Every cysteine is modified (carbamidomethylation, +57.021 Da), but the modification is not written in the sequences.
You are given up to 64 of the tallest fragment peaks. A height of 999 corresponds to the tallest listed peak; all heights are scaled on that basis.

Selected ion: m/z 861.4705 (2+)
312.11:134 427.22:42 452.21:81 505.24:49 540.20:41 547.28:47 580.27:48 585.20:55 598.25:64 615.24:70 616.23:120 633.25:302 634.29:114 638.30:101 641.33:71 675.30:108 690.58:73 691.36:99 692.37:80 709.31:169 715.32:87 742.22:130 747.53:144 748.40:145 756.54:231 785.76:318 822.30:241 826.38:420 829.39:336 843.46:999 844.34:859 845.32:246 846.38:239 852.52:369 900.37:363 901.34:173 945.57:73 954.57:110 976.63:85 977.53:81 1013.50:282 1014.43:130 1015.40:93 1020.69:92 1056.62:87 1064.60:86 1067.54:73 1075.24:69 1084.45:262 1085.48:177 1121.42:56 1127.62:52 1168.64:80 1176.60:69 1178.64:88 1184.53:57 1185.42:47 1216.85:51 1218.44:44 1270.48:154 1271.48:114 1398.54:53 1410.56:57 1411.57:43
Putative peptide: PILQWAIASTTLDHR
Est. probability: 0.99
Mods: none
Elemental formula: C78H124N22O22
Calculated mass: 1720.9261 Da
Intensity explained: 41%
Bonds covered: 12 of 14
From protein: Transportin-3 (TNPO3, Q9Y5L0)
Organism: Homo sapiens
Peptide ends: one end was not made by the enzyme
Order not shown by the fragments: P1-I2, H14-R15
Interpreted peaks:
- 312.11: y2+
- 427.22: y3+
- 452.21: b4+
- 540.20: y4+
- 638.30: b5+
- 641.33: y5+
- 691.36: b6-H2O+
- 709.31: b6+
- 742.22: y6+
- 747.53: y13-H2O++
- 756.54: y13++
- 822.30: b7+
- 829.39: y7+
- 852.52: parent-H2O++
- 900.37: y8+
- 901.34: y8+ M+1
- 1013.50: y9+
- 1014.43: y9+ M+1
- 1067.54: y10-NH3+
- 1084.45: y10+
- 1085.48: y10+ M+1
- 1270.48: y11+
- 1271.48: y11+ M+1
- 1398.54: y12+
- 1410.56: b13+
- 1411.57: b13+ M+1

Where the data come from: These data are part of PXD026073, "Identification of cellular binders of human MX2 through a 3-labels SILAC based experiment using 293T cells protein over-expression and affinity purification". Derived from Homo sapiens. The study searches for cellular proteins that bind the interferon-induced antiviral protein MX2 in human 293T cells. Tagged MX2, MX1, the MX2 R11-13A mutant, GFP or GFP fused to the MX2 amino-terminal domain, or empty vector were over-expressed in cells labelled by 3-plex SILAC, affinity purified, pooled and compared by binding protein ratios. SILAC-labelled 293T cells transfected with tagged constructs; streptavidin affinity purification; pooled samples on SDS-PAGE, in-gel trypsin digestion; nanoLC C18 reversed phase, Orbitrap Velos Pro, data-dependent Top20 CID. Peptides were produced with trypsin as the protease. Instrument = LTQ Orbitrap Velos. Fragments were measured at unit resolution, so match them within 0.5 m/z.